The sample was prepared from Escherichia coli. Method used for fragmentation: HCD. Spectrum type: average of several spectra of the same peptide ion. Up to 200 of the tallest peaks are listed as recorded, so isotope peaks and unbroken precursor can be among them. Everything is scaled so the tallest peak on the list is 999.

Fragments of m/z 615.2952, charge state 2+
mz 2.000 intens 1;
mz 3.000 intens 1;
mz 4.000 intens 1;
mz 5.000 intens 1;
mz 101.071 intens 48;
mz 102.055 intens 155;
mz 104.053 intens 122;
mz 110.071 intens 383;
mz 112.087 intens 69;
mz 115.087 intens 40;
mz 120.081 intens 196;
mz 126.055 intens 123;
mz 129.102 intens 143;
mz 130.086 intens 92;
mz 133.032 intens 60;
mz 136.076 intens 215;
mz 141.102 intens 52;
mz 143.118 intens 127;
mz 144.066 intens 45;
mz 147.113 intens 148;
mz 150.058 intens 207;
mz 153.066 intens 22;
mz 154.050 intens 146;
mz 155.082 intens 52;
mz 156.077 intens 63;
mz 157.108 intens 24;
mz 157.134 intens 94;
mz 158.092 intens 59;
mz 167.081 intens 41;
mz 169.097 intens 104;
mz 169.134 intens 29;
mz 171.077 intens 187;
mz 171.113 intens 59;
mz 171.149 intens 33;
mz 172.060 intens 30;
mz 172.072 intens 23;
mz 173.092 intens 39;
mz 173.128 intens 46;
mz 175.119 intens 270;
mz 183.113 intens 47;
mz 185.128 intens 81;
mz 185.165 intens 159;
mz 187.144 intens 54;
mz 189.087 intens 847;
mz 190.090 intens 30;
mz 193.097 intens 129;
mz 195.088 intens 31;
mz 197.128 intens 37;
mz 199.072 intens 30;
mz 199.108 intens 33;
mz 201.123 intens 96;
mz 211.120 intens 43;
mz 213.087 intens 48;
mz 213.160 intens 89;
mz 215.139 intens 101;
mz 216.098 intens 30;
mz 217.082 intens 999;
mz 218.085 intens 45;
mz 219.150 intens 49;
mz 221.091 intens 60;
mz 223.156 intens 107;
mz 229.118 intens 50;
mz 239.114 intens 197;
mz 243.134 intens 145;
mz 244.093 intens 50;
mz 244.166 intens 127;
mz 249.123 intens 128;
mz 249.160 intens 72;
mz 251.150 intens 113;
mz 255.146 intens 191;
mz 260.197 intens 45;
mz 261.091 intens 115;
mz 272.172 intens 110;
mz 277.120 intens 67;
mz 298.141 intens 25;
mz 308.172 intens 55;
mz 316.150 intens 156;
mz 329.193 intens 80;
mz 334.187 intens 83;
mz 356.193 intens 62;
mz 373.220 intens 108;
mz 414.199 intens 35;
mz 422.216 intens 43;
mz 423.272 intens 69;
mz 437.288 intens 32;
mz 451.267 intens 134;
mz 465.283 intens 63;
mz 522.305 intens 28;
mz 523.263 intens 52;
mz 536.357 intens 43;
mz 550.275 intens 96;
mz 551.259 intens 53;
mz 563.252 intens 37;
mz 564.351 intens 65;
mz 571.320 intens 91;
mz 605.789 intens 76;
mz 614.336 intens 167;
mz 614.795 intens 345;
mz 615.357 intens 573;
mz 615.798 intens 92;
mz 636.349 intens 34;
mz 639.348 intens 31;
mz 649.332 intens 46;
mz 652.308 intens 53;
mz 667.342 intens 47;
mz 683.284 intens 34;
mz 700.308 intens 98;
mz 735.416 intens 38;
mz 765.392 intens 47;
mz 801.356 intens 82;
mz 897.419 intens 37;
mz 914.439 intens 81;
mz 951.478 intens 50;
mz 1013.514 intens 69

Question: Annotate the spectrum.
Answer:
150.058  y1 +M
563.252  y5
700.308  y6 +H
801.356  y7 +T
914.439  y8 +L
1013.514  y9 +V
217.082  b2 +SE
316.150  b3 +V
667.342  b6 +LTH
261.091  y2-H2O
683.284  y6-NH3
897.419  y8-NH3
199.072  b2-H2O
298.141  b3-H2O
649.332  b6-H2O
189.087  a2
639.348  a6
308.172  internal-HIG
414.199  internal-IGNE
422.216  internal-HIGN
451.267  internal-VLTH
465.283  internal-LTHI
102.055  imm. E
104.053  imm. M
110.071  imm. H
190.090  a2 isotope
218.085  b2 isotope

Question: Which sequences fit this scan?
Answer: SEVLTHIGNEM [0.99]

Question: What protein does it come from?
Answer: PTS system galactitol-specific EIIA component (gatA, P69828), residues 16 to 26.